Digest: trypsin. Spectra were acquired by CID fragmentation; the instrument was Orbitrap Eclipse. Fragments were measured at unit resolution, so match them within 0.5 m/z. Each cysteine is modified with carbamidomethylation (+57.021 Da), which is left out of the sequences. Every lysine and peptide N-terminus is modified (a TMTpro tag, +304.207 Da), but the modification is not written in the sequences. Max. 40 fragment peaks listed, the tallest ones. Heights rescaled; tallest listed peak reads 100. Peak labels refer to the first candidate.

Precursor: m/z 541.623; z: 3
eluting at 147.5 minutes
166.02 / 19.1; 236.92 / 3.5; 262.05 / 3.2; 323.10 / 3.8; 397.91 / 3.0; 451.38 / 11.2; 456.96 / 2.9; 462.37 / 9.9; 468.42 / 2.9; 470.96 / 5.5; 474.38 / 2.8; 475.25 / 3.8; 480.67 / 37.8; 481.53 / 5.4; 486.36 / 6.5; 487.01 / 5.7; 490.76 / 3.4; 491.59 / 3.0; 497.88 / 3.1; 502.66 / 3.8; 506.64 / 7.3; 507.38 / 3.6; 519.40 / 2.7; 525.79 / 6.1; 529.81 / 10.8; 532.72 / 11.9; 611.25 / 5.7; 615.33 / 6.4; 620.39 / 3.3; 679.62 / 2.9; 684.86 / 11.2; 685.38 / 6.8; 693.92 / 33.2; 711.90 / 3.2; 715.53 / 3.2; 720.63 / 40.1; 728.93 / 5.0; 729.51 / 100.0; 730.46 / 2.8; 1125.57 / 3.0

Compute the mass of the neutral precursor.
Computed: 1621.847 Da. Method: (m/z − 1.00728) × 3.

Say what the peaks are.
mz,ion
166.02,y1
236.92,y2
611.25,y5
468.42,b1
615.33,b2
506.64,b6++
1125.57,b7
620.39,b8++
693.92,b9++
729.51,b10++
462.37,b5-H2O++
684.86,b9-H2O++
720.63,b10-H2O++

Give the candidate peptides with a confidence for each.
YFPTQALNFAF [99%]

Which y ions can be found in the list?
y1, y2 and y5.

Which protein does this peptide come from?
ADP/ATP translocase 1 (Slc25a4, P48962), residues 81 to 91 (other genes whose proteins hold it: 2).